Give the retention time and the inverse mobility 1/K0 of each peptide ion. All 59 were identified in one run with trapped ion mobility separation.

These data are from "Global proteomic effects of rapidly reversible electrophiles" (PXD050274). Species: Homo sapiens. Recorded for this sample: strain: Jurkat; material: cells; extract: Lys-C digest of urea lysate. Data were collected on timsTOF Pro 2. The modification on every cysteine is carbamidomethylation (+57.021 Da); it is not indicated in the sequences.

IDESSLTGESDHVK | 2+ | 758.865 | 22.1 min | 1.042
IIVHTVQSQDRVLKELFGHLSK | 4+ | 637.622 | 35.5 min | 0.897
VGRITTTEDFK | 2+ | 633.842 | 21.0 min | 0.935
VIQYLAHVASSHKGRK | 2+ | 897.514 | 18.7 min | 1.141
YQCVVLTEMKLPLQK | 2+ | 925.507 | 37.4 min | 1.206
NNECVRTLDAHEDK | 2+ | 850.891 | 16.0 min | 1.053
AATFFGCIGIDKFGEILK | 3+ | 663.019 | 45.6 min | 0.855
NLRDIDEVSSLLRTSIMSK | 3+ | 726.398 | 41.6 min | 0.988
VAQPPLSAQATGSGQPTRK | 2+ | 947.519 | 19.9 min | 1.190
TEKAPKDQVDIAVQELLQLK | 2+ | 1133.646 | 42.4 min | 1.231
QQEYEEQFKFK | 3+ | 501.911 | 25.8 min | 0.798
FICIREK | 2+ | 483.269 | 21.4 min | 0.852
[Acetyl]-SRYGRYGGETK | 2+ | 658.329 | 15.9 min | 0.928
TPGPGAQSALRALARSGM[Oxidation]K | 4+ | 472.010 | 25.9 min | 0.776
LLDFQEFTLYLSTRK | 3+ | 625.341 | 46.4 min | 0.886
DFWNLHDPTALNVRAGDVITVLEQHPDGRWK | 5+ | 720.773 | 43.6 min | 0.948
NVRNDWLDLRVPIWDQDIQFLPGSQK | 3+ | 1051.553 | 47.3 min | 1.039
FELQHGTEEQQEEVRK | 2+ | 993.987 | 19.5 min | 1.135
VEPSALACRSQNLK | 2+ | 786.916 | 21.5 min | 1.093
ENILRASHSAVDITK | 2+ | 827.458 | 23.8 min | 1.082
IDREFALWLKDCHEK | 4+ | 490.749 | 30.0 min | 0.753
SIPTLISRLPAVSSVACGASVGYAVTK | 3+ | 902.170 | 42.2 min | 1.139
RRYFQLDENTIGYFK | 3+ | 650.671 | 33.0 min | 0.884
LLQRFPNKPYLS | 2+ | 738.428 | 28.4 min | 1.033
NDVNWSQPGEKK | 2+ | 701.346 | 18.6 min | 0.973
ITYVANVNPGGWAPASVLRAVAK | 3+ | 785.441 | 41.9 min | 1.039
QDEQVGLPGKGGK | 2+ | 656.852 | 18.0 min | 0.958
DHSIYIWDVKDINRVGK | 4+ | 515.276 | 33.0 min | 0.775
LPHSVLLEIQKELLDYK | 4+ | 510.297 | 42.8 min | 0.818
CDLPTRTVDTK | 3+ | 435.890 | 18.8 min | 0.739
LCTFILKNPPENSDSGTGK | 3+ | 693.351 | 28.7 min | 0.871
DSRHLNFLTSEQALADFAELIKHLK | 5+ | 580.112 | 50.2 min | 0.862
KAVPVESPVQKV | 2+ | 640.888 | 22.2 min | 0.954
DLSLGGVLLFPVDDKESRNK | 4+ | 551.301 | 42.0 min | 0.844
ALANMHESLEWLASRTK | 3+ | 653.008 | 34.8 min | 0.924
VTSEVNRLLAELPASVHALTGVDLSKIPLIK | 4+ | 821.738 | 52.7 min | 1.066
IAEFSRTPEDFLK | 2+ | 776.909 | 33.2 min | 1.058
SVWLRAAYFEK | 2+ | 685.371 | 32.9 min | 1.014
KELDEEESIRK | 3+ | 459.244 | 15.9 min | 0.783
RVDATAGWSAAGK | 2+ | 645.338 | 20.9 min | 0.938
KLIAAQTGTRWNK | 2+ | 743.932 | 19.4 min | 1.065
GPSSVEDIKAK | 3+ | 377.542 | 17.0 min | 0.720
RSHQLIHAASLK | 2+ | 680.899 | 16.0 min | 0.976
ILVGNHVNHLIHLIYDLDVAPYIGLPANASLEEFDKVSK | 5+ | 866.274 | 50.4 min | 1.112
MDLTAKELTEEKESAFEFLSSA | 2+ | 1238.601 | 43.5 min | 1.267
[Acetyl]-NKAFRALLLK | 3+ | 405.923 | 35.4 min | 0.725
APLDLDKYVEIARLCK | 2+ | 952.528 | 37.9 min | 1.197
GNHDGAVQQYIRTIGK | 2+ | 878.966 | 26.4 min | 1.157
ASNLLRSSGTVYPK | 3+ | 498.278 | 23.7 min | 0.828
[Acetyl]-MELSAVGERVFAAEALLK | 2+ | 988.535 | 52.8 min | 1.261
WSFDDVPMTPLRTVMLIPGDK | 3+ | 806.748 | 48.5 min | 0.925
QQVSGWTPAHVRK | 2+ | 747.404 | 18.9 min | 1.012
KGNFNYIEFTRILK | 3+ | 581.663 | 35.9 min | 0.878
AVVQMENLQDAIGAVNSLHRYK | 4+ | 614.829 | 38.1 min | 0.856
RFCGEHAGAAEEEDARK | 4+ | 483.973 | 13.6 min | 0.805
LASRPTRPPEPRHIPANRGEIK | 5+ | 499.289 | 17.2 min | 0.848
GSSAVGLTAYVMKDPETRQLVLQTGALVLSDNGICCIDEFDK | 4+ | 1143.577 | 49.7 min | 1.260
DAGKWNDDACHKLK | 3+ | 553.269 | 16.9 min | 0.843
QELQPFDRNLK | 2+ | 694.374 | 25.2 min | 0.984